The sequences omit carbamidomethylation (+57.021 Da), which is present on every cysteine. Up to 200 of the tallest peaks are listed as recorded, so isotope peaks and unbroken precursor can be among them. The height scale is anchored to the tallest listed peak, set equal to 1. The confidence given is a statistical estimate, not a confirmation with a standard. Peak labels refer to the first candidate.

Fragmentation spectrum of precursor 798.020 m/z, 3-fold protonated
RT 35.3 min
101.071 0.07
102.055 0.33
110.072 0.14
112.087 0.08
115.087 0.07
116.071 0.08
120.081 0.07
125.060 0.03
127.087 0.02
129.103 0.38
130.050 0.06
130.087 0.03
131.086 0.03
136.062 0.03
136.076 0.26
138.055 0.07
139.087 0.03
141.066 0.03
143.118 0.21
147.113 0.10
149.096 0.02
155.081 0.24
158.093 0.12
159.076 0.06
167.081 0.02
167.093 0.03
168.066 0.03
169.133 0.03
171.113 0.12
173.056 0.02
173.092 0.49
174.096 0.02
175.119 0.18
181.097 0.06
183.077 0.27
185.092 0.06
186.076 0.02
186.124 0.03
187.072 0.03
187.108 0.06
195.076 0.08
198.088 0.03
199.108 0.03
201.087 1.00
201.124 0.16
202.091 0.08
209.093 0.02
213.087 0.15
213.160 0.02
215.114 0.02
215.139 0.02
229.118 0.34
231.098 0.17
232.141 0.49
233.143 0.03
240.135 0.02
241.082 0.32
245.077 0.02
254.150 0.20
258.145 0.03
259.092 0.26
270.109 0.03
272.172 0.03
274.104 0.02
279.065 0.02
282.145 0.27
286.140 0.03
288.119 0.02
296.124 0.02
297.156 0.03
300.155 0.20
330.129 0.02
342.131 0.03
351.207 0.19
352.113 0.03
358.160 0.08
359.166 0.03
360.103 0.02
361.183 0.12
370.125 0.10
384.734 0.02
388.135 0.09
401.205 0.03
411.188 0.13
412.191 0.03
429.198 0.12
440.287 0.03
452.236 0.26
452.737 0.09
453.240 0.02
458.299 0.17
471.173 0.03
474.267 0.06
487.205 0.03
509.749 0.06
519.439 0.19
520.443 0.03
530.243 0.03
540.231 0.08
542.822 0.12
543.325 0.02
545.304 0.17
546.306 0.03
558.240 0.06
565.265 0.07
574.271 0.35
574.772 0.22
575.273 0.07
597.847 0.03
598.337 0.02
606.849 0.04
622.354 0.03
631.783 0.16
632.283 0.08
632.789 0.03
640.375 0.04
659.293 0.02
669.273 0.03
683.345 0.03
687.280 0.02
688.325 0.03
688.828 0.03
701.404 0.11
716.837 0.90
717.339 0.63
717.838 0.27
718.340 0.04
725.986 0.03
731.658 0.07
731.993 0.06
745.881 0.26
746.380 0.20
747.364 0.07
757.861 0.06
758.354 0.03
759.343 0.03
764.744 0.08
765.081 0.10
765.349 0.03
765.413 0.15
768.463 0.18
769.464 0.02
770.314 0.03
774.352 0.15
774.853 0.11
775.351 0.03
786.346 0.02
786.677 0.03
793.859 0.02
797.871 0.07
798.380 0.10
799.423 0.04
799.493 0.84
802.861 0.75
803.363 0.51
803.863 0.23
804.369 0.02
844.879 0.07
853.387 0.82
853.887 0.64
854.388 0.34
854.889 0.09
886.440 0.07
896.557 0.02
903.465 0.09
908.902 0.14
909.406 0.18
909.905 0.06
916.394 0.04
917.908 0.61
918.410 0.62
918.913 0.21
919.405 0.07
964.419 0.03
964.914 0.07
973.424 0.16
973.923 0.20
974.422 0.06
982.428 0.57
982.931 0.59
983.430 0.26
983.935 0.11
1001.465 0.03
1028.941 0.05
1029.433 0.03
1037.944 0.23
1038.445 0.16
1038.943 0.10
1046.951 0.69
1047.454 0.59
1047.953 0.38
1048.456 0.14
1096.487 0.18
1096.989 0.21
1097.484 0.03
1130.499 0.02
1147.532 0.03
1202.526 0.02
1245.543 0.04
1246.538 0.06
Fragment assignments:
mz,ion
175.119,y1 +R
232.141,y2 +G
361.183,y3 +E
181.097,y3(2+)
474.267,y4 +I
545.304,y5 +A
701.404,y6 +R
351.207,y6(2+)
903.465,y8 +SD
452.236,y8(2+)
509.749,y9(2+) +D
1147.532,y10 +E
574.271,y10(2+)
631.783,y11(2+) +D
688.325,y12(2+) +L
716.837,y13(2+) +G
774.352,y14(2+) +D
802.861,y15(2+) +G
853.387,y16(2+) +T
917.908,y17(2+) +E
982.428,y18(2+) +E
1046.951,y19(2+) +E
1096.487,y20(2+) +V
201.087,b2 +EA
300.155,b3 +V
429.198,b4 +E
558.240,b5 +E
687.280,b6 +E
158.093,y1-NH3
215.114,y2-NH3
886.440,y8-NH3
1001.465,y9-NH3
565.265,y10-H2O(2+)
1245.543,y11-NH3
765.349,y14-H2O(2+)
793.859,y15-H2O(2+)
844.879,y16-NH3(2+)
908.902,y17-H2O(2+)
973.424,y18-H2O(2+)
1037.944,y19-H2O(2+)
183.077,b2-H2O
282.145,b3-H2O
411.188,b4-H2O
540.231,b5-H2O
669.273,b6-H2O
770.314,b7-H2O
102.055,a1
173.092,a2
401.205,a4
530.243,a5
659.293,a6
141.066,internal TG-H2O
143.118,internal AV-CO
159.076,internal TG
171.113,internal AV
173.056,internal GD
187.072,internal EG
201.124,internal VE-CO
213.087,internal ET-H2O
229.118,internal VE
231.098,internal ET
241.082,internal EE-H2O
245.077,internal DE
259.092,internal EE
270.109,internal ETG-H2O
274.104,internal TGD
286.140,internal DGL
288.119,internal ETG
358.160,internal VEE
359.166,internal SDR
360.103,internal DED
370.125,internal EEE-H2O
388.135,internal EEE
487.205,internal VEEE
112.087,imm(R-NH3)
174.096,a2 13C
202.091,b2 13C
233.143,y2 13C
412.191,b4-H2O 13C
452.737,y8(2+) 13C
453.240,y8(2+) 13C2
546.306,y5 13C
574.772,y10(2+) 13C
575.273,y10(2+) 13C2
632.283,y11(2+) 13C
632.789,y11(2+) 13C2
688.828,y12(2+) 13C
717.339,y13(2+) 13C
717.838,y13(2+) 13C2
718.340,y13(2+) 13C3
774.853,y14(2+) 13C
775.351,y14(2+) 13C2
803.363,y15(2+) 13C
803.863,y15(2+) 13C2
804.369,y15(2+) 13C3
853.887,y16(2+) 13C
854.388,y16(2+) 13C2
854.889,y16(2+) 13C3
909.406,y17-H2O(2+) 13C
909.905,y17-H2O(2+) 13C2
918.410,y17(2+) 13C
918.913,y17(2+) 13C2
973.923,y18-H2O(2+) 13C
974.422,y18-H2O(2+) 13C2
982.931,y18(2+) 13C
983.430,y18(2+) 13C2
983.935,y18(2+) 13C3
1038.445,y19-H2O(2+) 13C
1038.943,y19-H2O(2+) 13C2
1047.454,y19(2+) 13C
1047.953,y19(2+) 13C2
1048.456,y19(2+) 13C3
1096.989,y20(2+) 13C
1097.484,y20(2+) 13C2
1246.538,y11-NH3 13C
Best candidate: EAVEEETGDGLDEDSDRAIEGR (confidence 0.99)
Theoretical neutral mass: 2391.0310 Da
Explained intensity: 77%
Protein match: Prothrombin (F2, P00734)
Order not shown by the fragments: E1-A2, S15-D16

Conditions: organism=Homo sapiens. Sample conditions: material: plasma; extract: strong anion exchange eluate, 0.8 M NaCl, chondroitinase ABC; method: Q Exactive, HCD. Method used for fragmentation: HCD.